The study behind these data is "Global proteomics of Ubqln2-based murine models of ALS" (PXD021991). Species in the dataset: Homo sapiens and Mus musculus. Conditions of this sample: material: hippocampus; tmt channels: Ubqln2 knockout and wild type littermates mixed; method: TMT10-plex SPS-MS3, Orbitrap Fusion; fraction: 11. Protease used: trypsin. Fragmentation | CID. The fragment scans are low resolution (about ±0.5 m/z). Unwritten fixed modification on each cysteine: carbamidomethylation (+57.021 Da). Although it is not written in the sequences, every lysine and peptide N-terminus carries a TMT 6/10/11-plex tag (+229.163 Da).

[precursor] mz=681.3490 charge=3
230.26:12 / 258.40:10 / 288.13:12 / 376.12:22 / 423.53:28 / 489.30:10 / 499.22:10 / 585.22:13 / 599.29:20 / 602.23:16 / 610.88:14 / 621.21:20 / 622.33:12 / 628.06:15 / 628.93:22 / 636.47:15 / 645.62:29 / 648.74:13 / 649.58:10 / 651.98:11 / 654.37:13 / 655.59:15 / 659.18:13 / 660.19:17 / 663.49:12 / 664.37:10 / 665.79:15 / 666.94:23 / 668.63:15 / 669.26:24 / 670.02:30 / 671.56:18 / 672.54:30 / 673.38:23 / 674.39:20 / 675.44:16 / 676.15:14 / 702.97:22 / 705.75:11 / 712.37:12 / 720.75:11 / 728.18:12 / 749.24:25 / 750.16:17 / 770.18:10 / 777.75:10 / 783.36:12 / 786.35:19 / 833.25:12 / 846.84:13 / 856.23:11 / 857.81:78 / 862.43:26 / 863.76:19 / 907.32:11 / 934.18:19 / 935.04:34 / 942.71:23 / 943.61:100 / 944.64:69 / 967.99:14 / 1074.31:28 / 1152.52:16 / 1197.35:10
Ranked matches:
1. VYEQLCEFVEANRR (firm, 99%)
Mods: only the fixed ones | Formula: C86[13C]4H141N24[15N]O27S | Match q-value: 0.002 | Order taken from the database: Y2-E3, C6-R14
Assignments:
499.22 y_4-NH3
621.21 b_3
749.24 b_4
857.81 y_13^2+
862.43 b_5